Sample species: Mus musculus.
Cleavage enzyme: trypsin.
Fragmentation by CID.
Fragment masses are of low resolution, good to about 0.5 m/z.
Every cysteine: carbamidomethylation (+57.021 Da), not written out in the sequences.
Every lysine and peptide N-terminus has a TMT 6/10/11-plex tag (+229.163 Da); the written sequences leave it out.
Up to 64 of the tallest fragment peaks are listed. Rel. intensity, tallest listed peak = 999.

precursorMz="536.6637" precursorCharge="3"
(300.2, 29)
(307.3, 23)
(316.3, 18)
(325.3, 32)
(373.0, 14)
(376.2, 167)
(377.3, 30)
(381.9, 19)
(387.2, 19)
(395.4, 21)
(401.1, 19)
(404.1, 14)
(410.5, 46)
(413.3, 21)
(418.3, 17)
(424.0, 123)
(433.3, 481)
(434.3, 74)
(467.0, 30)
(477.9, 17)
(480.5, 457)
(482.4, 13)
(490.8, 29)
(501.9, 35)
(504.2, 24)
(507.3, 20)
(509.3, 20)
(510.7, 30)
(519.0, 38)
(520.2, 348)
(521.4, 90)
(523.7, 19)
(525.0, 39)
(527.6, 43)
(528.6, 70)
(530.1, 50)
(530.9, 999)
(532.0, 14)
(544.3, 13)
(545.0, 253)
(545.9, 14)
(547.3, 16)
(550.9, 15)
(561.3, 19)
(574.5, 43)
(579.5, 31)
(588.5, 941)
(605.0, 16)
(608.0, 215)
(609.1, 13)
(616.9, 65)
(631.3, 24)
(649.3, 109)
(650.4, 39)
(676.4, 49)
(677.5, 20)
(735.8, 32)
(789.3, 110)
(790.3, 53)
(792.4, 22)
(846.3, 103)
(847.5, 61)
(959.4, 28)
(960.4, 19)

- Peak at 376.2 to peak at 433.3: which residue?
  Here the gap is 57.1, a match for glycine (G) with its residue mass of 57.0.

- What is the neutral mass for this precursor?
  1606.969 Da [(m/z − 1.00728) × 3].

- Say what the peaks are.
  376.2 [y1+ +K], 433.3 [y2+ +G], 520.2 [y3+ +S], 649.3 [y4+ +E], 676.4 [b4+], 395.4 [b5++ +I], 846.3 [b6+ +G], 424.0 [b6++], 480.5 [b7++ +L], 545.0 [b8++ +E], 588.5 [b9++ +S], 616.9 [b10++ +G], 631.3 [y4-H2O+], 608.0 [b10-H2O++], 530.9 [parent-H2O+++], 377.3 [y1+ isotope], 434.3 [y2+ isotope], 521.4 [y3+ isotope], 650.4 [y4+ isotope], 677.5 [b4+ isotope], 847.5 [b6+ isotope]

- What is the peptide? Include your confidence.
  YIVAIGLESGK
Match confidence: very high

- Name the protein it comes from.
  Elongator complex protein 2 (Elp2, Q91WG4), residues 738 to 748.

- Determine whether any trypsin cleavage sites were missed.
  Count: 0.